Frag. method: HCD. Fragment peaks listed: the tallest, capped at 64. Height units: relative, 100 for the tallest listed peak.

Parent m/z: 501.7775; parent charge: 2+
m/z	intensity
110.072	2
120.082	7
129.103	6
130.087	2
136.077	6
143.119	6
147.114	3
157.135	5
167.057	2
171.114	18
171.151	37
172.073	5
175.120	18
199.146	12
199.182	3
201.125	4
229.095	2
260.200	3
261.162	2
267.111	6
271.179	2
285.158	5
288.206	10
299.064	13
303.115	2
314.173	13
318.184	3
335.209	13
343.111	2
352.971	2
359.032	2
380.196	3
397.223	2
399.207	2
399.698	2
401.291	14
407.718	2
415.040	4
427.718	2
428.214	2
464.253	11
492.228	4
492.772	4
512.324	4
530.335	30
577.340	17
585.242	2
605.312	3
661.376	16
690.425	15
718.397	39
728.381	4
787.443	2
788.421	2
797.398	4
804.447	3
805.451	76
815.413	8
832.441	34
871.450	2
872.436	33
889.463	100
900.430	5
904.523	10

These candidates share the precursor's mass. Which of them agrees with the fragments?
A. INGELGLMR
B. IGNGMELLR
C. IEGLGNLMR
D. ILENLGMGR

(B)
b and y ions matched to peaks: 4 for A, 10 for B, 2 for C and 2 for D.

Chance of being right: 0.99
Identified fragments: {"a2": 143.119, "b2": 171.114, "internal-GN": 172.073, "y1": 175.120, "internal-GNG": 229.095, "y2-NH3": 271.179, "b3": 285.158, "y2": 288.206, "internal-NGM": 303.115, "y3": 401.291, "y7-H2O 2+": 407.718, "parent-H2O 2+": 492.772, "y4-H2O": 512.324, "y4": 530.335, "b6-NH3": 585.242, "y5": 661.376, "y6": 718.397, "y7-NH3": 815.413, "y7": 832.441, "y8-H2O": 871.450, "y8-NH3": 872.436, "y8": 889.463}